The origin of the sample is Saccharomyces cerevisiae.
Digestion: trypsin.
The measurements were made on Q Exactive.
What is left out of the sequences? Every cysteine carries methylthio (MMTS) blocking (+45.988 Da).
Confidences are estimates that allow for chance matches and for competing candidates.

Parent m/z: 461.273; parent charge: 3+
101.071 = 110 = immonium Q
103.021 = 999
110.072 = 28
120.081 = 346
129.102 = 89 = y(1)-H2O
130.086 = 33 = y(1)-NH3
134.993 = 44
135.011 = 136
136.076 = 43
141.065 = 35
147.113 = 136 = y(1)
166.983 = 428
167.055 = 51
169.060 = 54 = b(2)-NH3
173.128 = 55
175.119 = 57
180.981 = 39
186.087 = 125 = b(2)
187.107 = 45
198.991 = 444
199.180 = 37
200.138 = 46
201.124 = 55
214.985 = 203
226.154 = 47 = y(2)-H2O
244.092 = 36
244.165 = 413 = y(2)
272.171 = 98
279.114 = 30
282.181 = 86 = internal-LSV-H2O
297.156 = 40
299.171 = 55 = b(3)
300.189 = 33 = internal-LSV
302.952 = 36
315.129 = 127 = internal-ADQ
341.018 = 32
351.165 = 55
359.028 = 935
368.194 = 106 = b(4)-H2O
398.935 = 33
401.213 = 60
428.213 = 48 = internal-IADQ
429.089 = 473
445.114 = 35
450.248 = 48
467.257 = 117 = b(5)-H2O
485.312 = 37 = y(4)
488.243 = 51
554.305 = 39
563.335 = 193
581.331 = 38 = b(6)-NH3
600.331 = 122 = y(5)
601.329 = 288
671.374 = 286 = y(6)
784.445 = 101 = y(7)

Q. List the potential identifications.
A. ANLSVLIADQLPK (prob. 0.99)